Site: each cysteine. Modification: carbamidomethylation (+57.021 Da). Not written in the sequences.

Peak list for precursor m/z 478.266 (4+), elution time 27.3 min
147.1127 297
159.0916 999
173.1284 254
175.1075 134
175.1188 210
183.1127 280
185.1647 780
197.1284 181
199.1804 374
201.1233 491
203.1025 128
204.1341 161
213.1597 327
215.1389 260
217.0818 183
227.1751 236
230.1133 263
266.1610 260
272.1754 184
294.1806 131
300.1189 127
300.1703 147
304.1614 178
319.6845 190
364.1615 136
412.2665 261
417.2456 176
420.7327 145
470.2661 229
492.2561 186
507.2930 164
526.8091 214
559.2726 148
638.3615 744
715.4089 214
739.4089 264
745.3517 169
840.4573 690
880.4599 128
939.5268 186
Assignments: 159.0916: Imm-W; 185.1647: internal-LV-CO; 638.3615: y5+; 840.4573: y7+; 201.1233: b2+; 199.1804: internal-LL-CO; 213.1597: internal-LV; 147.1127: y1+; 183.1127: b2-H2O+; 739.4089: y6+; 230.1133: internal-TQ; 412.2665: y3+; 266.1610: internal-HK; 173.1284: a2+; 227.1751: internal-LL; 470.2661: y8++; 526.8091: y9++; 319.6845: y5++; 939.5268: y8+; 492.2561: internal-PEHK; 272.1754: internal-WL-CO; 217.0818: internal-SE; 745.3517: b6+; 559.2726: b5+; 300.1703: internal-WL; 420.7327: y7++; 364.1615: internal-PEH; 175.1075: internal-TT-CO; 203.1025: internal-TT
Match: ISETQWLLVTTPEHKK
Estimated confidence: near certain
Calculated mass: 1909.0309 Da | Share of listed intensity explained: 82% | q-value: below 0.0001 | Taxon: Aliivibrio salmonicida | Residues whose order the peaks leave open: I1-S2, E3-Q5, P12-E13, H14-K15

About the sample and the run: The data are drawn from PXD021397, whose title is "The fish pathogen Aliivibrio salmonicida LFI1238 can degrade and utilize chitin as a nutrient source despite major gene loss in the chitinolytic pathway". Sample organism: Aliivibrio salmonicida LFI1238. Experimental condition: strain: LFI1238; medium: minimal medium with 1% beta-chitin as sole carbon source; time: mid-exponential phase. Peptides were generated by digestion with trypsin. For these measurements the instrument was Q Exactive and fragmentation was done by HCD.